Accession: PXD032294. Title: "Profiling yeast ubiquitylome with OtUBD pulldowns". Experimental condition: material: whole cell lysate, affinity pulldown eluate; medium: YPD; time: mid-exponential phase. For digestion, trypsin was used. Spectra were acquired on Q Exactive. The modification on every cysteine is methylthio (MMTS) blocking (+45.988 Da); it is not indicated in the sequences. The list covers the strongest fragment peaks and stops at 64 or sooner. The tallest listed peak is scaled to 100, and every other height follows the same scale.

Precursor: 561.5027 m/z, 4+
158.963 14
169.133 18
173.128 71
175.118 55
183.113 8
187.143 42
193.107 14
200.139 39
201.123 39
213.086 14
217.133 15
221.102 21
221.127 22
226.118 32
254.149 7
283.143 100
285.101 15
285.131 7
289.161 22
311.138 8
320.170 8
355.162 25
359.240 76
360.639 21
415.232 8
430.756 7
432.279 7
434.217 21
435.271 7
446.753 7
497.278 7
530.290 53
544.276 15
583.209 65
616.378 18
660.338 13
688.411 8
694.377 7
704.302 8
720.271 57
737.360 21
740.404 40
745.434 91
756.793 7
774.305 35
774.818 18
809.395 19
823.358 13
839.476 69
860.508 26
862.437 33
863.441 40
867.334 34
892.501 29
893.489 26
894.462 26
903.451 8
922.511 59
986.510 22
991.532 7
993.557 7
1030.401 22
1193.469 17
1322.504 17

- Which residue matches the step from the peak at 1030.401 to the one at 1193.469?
  Spacing 163.068 -> tyrosine (Y), residue mass 163.063.

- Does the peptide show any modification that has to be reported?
  Modifications to report: none.

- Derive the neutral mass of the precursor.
  2241.982 Da, i.e. (m/z − 1.00728) × 4.

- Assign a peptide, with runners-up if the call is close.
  {"FYSGIKPQEYYFHCMAGR": "secure"}

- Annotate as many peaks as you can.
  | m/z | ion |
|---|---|
| 175.118 | y1 |
| 283.143 | a2 |
| 311.138 | b2 |
| 355.162 | internal PQE |
| 360.639 | y6^2 |
| 434.217 | y4 |
| 583.209 | y5 |
| 720.271 | y6 |
| 774.305 | y12^2 |
| 867.334 | y7 |
| 1030.401 | y8 |
| 1193.469 | y9 |
| 1322.504 | y10 |

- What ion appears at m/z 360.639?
  Peak at m/z 360.639, assigned y6^2: the last 6 residues (HCMAGR), charge 2+.